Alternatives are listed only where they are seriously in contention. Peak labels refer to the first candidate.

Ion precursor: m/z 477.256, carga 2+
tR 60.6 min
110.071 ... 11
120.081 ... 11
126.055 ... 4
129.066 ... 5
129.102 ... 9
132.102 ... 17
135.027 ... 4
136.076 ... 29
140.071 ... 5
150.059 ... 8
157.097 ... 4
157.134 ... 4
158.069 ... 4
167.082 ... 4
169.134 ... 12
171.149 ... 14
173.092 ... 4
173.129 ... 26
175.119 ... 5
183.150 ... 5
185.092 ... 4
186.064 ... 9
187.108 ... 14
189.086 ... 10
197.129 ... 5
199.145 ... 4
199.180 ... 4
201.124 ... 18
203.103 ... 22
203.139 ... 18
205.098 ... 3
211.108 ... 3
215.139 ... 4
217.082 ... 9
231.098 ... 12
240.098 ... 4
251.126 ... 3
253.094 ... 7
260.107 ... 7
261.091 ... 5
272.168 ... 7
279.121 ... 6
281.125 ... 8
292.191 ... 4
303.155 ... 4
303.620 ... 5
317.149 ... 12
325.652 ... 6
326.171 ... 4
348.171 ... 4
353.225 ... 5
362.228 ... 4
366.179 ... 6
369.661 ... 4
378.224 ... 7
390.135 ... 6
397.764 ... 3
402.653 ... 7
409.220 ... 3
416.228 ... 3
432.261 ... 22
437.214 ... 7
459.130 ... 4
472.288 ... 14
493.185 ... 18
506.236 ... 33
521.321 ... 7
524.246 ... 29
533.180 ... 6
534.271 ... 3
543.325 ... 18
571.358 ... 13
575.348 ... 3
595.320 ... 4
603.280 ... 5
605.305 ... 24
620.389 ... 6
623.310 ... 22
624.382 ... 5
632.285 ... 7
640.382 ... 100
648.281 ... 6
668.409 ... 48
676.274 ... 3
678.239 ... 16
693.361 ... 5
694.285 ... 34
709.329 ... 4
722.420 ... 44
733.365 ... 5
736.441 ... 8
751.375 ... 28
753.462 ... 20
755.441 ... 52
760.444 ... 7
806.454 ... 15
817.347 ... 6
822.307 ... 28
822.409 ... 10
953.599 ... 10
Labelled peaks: 132.102 -> y(1), 203.139 -> y(2), 253.094 -> b(2), 366.179 -> b(3), 437.214 -> b(4), 524.246 -> b(5), 623.310 -> b(6), 751.375 -> b(7), 822.409 -> b(8), 348.171 -> b(3)-H2O, 506.236 -> b(5)-H2O, 605.305 -> b(6)-H2O, 303.155 -> b(6)-H2O++, 733.365 -> b(7)-H2O, 409.220 -> a(4), 595.320 -> a(6), 110.071 -> H immonium
Shortlist:
- HDLASVQAL, near certain
Chemical formula: C41H68N12O14
Matched intensity: 20%
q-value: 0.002
Source protein: Spectrin alpha chain, non-erythrocytic 1 (SPTAN1, Q13813)
Protein positions: 1263-1271
Protein's organism: Homo sapiens
Order taken from the database: H1-D2

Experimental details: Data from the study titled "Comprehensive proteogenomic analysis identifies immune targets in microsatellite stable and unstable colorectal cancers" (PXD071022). The biological material was derived from Homo sapiens. No protease was used to prepare these peptides. The instrument in this experiment was Orbitrap Ascend.